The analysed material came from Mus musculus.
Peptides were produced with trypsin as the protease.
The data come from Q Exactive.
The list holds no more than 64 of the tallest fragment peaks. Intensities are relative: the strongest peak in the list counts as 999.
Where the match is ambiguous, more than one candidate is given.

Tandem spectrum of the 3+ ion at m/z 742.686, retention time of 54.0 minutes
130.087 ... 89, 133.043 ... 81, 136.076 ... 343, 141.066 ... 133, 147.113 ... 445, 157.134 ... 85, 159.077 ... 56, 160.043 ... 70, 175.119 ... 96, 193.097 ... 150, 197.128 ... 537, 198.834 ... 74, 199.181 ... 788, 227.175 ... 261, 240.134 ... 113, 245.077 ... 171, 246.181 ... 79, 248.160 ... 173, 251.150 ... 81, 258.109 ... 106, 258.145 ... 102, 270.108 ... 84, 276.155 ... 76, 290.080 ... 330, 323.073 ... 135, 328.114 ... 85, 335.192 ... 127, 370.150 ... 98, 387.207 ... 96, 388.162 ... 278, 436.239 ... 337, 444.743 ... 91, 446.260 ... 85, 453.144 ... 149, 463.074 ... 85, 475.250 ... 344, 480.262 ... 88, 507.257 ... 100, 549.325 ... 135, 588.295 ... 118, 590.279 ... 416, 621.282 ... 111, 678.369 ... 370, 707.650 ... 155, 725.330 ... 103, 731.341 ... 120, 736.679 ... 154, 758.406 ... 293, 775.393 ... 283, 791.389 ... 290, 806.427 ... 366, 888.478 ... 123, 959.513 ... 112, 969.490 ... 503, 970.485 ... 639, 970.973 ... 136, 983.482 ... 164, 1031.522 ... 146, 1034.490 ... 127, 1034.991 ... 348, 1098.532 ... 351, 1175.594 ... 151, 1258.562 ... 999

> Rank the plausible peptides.
GTEDELDKYSEALK[Carbamidomethyl]DAQEK, 90%

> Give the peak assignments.
147.113 = y1; 590.279 = y5; 475.250 = y4; 136.076 = immonium Y; 791.389 = y13++; 775.393 = y6; 736.679 = parent-H2O+++; 1175.594 = y10; 141.066 = b2-H2O; 1034.490 = y17++; 888.478 = y7; 588.295 = y10++; 959.513 = y8; 258.145 = y2-H2O; 444.743 = y7++; 130.087 = y1-NH3; 480.262 = y8++; 270.108 = b3-H2O; 276.155 = y2; 159.077 = b2

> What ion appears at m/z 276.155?
mz=276.155; ion=y2; description=the last 2 residues (EK), charge 1+

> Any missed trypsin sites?
Missed sites: 1, after K8.

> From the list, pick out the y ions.
y1, y2, y4, y5, y6, y7, y8, y10, y13 and y17.

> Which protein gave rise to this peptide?
Tropomyosin alpha-3 chain (Tpm3, P21107), residues 53 to 71; number of other genes with the same peptide: 1.